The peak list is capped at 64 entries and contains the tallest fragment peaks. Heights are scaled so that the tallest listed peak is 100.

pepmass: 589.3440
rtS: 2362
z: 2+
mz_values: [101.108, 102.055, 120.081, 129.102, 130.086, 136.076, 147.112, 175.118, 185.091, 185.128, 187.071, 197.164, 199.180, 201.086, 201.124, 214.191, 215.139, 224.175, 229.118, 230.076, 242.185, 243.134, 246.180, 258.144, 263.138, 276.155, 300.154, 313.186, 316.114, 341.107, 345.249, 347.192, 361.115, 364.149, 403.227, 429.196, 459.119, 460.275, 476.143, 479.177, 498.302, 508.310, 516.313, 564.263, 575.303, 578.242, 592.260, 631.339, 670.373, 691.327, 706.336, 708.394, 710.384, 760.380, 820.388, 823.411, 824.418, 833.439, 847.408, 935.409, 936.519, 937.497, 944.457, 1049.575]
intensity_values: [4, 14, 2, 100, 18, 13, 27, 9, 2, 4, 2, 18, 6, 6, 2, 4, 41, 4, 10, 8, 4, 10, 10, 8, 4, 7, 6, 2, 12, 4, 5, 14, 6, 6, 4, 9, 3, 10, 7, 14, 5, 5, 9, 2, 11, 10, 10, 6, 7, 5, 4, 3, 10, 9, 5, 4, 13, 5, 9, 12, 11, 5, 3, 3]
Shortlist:
#1 KIIDAEYVVK [0.99]
PTMs: none
Calculated monoisotopic mass: 1176.6754 Da
Precursor mass error: -1.7 ppm
Explained intensity: 46%
Bond coverage: 8 of 9
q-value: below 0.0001
Protein: Pyruvate, phosphate dikinase (HMPREF9195_01616, A0AA87NSD1)
Order not fixed by the main ion series: A5-E6
Peaks accounted for:
y1 +K	147.112
y2 +V	246.180
y3 +V	345.249
y4 +Y	508.310
y6 +AE	708.394
y7 +D	823.411
y9 +II	1049.575
b2 +KI	242.185
b6	670.373
b7 +Y	833.439
y1-H2O	129.102
y1-NH3	130.086
b2-H2O	224.175
a1	101.108
a2	214.191
int IDA	300.154
int DAE	316.114
int AEY	364.149
int IDAE	429.196
int DAEY	479.177
imm(E)	102.055
imm(Y)	136.076
Further peaks fit a co-eluting peptide: LEDNMDLAEK, 2+, precursor 589.27. Ions: b2 243.134, y2 276.155, y3 347.192, y4 460.275, y5 575.303, y6 706.336, y7 820.388, y8 935.409

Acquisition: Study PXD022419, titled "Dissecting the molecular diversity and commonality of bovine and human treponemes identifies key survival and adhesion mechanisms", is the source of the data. Proteins were cut into peptides with trypsin. Instrument = Q Exactive.